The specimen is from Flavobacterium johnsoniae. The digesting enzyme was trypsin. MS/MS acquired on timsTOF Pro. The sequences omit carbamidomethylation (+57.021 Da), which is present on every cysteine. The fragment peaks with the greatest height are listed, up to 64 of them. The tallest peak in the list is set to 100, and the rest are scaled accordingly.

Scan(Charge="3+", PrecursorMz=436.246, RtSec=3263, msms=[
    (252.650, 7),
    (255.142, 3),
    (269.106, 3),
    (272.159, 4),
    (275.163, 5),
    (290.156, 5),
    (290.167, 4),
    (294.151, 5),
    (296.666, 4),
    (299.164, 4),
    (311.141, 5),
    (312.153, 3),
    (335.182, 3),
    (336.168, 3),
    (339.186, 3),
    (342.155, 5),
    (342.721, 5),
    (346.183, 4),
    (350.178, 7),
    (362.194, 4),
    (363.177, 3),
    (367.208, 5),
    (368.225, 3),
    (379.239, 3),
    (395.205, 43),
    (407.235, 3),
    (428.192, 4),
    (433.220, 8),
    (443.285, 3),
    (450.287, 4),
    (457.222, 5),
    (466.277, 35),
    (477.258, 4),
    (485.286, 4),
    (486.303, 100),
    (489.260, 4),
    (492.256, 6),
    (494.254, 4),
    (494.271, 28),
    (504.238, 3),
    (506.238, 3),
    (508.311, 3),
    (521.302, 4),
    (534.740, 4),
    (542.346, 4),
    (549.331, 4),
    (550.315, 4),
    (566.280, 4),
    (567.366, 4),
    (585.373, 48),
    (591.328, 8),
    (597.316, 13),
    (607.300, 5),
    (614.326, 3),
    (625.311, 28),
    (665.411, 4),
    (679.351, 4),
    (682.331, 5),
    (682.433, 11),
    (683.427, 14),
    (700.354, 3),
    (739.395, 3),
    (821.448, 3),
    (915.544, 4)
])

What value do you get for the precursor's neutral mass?
The neutral mass is 1305.716 Da, from (m/z − 1.00728) × 3.

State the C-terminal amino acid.
Residue: arginine (R).

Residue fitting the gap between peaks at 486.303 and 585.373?
The separation is 99.070, consistent with valine (V) at residue mass 99.068.

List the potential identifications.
{"SIHGVMPVTIPR": 0.99}

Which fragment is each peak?
  255.142 y2-NH3
  367.208 a4
  368.225 y3-NH3
  395.205 b4
  407.235 y7(2+)
  466.277 a5
  485.286 y9(2+)
  486.303 y4
  494.271 b5
  508.311 int(PVTIP)
  567.366 y5-H2O
  585.373 y5
  597.316 a6
  607.300 b6-H2O
  625.311 b6
  665.411 y6-NH3
  682.433 y6
  821.448 b8

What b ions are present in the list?
b4, b5, b6 and b8.

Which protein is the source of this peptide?
Muramoyltetrapeptide carboxypeptidase (SAMN05444388_101733, A0A1M5H888), residues 160 to 171 (not unique: other genes encoding it, 1).

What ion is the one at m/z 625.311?
m/z 625.311, ion b6, the first 6 residues (SIHGVM), charge 1+.